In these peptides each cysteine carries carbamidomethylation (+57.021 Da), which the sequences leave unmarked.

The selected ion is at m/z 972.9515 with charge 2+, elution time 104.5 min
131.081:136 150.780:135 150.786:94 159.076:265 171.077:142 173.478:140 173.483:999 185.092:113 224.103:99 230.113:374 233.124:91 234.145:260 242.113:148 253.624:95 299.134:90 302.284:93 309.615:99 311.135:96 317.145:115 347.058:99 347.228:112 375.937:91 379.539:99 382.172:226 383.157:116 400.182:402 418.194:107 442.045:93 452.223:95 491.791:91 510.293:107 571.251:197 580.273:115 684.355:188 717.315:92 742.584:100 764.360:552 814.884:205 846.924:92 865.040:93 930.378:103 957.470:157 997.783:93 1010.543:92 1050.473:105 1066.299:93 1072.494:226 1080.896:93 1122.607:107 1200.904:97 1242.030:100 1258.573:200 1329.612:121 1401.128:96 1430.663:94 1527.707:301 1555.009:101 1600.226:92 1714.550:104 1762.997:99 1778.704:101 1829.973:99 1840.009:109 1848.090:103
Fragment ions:
234.145,y2
347.228,y3
510.293,y4
684.355,y6
957.470,y8
1072.494,y9
1258.573,y10
1329.612,y11
1430.663,y12
1527.707,y13
764.360,y13^2
814.884,y14^2
159.076,b2
230.113,b3
317.145,b4
418.194,b5
299.134,b4-H2O
400.182,b5-H2O
131.081,a2
571.251,PTAWD internal
Proposed peptides:
- SAASTPTAWDSWSSYISK (very strong)
PTMs: none | Elemental formula: C87H125N21O30 | Intensity explained: 43% | Bonds covered: 13 of 17 | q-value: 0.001 | Protein: Uncharacterized protein (CHLRE_02g142206v5, A0A2K3E4D4) | Termini: one end was not made by the enzyme | Stretches of unproven order: S1-A2, S11-W12, S17-K18

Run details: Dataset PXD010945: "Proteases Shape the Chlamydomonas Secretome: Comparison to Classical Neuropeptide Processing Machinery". Source organism: Chlamydomonas reinhardtii. Conditions of this sample: material: soluble secretome of mating gametes; extract: SDS-PAGE gel slice, tryptic digest. The digestion used trypsin. The spectra come from Orbitrap Fusion, and fragmentation was by HCD.